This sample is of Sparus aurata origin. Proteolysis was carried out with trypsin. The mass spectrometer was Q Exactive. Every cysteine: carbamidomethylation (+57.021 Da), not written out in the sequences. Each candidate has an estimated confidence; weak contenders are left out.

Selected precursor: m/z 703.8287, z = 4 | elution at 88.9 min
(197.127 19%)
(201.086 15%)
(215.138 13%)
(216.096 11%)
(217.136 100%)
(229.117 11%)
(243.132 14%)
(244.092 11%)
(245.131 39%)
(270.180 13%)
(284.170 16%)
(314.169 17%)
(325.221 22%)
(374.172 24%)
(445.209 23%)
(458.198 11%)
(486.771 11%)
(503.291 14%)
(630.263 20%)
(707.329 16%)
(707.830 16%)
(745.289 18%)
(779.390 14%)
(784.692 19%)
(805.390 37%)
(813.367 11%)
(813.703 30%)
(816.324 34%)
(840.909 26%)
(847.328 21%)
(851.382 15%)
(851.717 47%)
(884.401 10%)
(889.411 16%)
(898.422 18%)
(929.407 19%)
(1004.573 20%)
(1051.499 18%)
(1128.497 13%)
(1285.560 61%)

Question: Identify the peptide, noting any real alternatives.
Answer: {"MLEAIDTNEDAPVKPCVIADCGEHK": "99%"}

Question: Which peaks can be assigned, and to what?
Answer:
m/z 197.127: int(PV)
m/z 201.086: int(EA)
m/z 215.138: int(LE-28)
m/z 216.096: int(TN)
m/z 217.136: a2
m/z 229.117: int(ID)
m/z 243.132: int(LE)
m/z 244.092: int(NE)
m/z 245.131: b2
m/z 284.170: y2
m/z 314.169: int(LEA)
m/z 325.221: int(PVK)
m/z 374.172: b3
m/z 445.209: b4
m/z 630.263: y5
m/z 707.329: y12^2+
m/z 707.830: y12^2+ isotope
m/z 745.289: y6
m/z 805.390: y14^2+
m/z 813.703: y22^3+
m/z 816.324: y7
m/z 840.909: y15^2+
m/z 884.401: b16-17^2+
m/z 898.422: y16^2+
m/z 929.407: y8
m/z 1285.560: y11

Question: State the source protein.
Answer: Peptidyl-prolyl cis-trans isomerase D (PPID, A0A671VPQ7), residues 161 to 185.

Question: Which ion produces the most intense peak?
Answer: That's a2 at m/z 217.136, in other words the first 2 residues (ML), charge 1+, minus CO.

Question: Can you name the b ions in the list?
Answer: b2, b3 and b4.

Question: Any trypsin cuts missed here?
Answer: There are none.